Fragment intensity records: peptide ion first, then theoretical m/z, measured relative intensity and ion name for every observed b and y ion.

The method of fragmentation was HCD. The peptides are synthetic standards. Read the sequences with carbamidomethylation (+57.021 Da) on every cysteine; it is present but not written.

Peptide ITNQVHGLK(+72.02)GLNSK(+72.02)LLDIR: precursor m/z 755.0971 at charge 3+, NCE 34
[
175.119=16% y1
215.139=6% b2
288.203=100% y2
329.182=1% b3
375.698=1% b7 2+
403.230=13% y3
415.261=1% y6 2+
457.241=3% b4
516.314=15% y4
532.298=1% b9 2+
556.309=1% b5
560.809=1% b10 2+
572.340=1% y9 2+
629.398=25% y5
693.368=4% b6
750.389=8% b7
829.514=10% y6
854.491=6% y14 2+
863.473=8% b8
904.025=2% y15 2+
916.546=20% y7
1025.076=4% y17 2+
1030.589=23% y8
1063.589=8% b9
1075.600=4% y18 2+
1120.611=12% b10
1143.673=3% y9
1200.695=13% y10
1233.695=5% b11
1347.738=3% b12
1400.811=4% y11
1434.770=5% b13
1513.895=1% y12
1570.916=5% y13
1707.975=3% y14
]

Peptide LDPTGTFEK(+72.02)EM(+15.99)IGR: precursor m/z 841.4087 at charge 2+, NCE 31
[
175.119=20% y1
229.118=19% b2
232.140=39% y2
326.171=5% b3
345.224=11% y3
427.219=6% b4
475.734=1% y7 2+
484.240=5% b5
492.260=12% y4
531.261=1% b9 2+
549.268=8% y8 2+
585.288=8% b6
595.782=1% b10 2+
599.792=2% y9 2+
621.302=24% y5
628.303=2% y10 2+
678.827=4% y11 2+
727.353=100% y12 2+
732.356=1% b7
754.353=1% b13 2+
784.867=4% y13 2+
821.419=22% y6
861.399=3% b8
950.461=24% y7
1061.515=1% b9
1097.530=28% y8
1190.558=1% b10
1198.577=11% y9
1255.599=50% y10
1337.593=1% b11
1356.646=14% y11
1453.699=7% y12
1568.726=1% y13
]

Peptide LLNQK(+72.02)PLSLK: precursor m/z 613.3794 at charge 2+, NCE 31
[
147.113=28% y1
227.175=35% b2
260.197=5% y2
341.218=9% b3
347.229=27% y3
440.269=1% b7 2+
443.274=11% y7 2+
460.313=11% y4
469.277=1% b4
500.295=17% y8 2+
556.837=2% y9 2+
557.366=100% y5
669.393=8% b5
757.482=32% y6
885.540=11% y7
966.562=2% b8
999.583=46% y8
1112.667=3% y9
]

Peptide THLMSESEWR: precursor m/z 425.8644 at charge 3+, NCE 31
[
175.119=42% y1
181.103=1% y2 2+
239.114=65% b2
242.123=1% b4 2+
285.639=1% b5 2+
289.140=9% y4 2+
352.198=86% b3
353.661=1% y5 2+
361.198=100% y2
393.676=2% b7 2+
397.177=1% y6 2+
458.197=1% b8 2+
483.238=21% b4
490.241=36% y3
570.270=15% b5
577.273=87% y4
699.313=16% b6
706.315=9% y5
786.345=2% b7
793.348=4% y6
915.388=1% b8
]

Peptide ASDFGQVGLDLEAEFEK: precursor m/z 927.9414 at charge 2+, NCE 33
[
147.113=100% y1
274.103=25% b3
276.155=18% y2
423.224=25% y3
552.266=23% y4
623.304=26% y5
1150.563=32% y10
1249.631=22% y11
]

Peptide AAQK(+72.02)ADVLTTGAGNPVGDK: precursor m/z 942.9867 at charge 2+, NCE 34
[
143.081=16% b2
147.113=18% y1
262.140=7% y2
271.140=29% b3
319.161=48% y3
418.230=6% y4
471.256=38% b4
515.282=100% y5
542.293=11% b5
629.325=9% y6
657.320=12% b6
686.347=26% y7
757.384=25% y8
814.405=32% y9
915.453=25% y10
1016.501=37% y11
1129.585=25% y12
1228.653=12% y13
1343.680=12% y14
1414.717=10% y15
]

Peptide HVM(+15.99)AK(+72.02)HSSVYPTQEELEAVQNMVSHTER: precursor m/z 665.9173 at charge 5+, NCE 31
[
175.119=35% y1
237.135=7% b2
287.141=30% y7 3+
304.162=13% y2
315.154=25% y5 2+
405.209=21% y3
440.211=8% b7 2+
476.231=9% b12 3+
483.727=38% b8 2+
487.230=24% y8 2+
533.261=100% b9 2+
600.793=51% y10 2+
614.793=93% b10 2+
629.300=53% y5
636.312=21% y11 2+
655.323=5% b5
700.833=28% y12 2+
713.843=2% b12 2+
728.369=27% y6
757.375=45% y13 2+
845.399=5% y22 3+
859.409=24% y7
886.418=63% y15 2+
906.915=8% b15 2+
973.452=29% y8
1030.482=7% y26 3+
1101.511=57% y9
1228.578=19% b10
1400.659=5% y12
]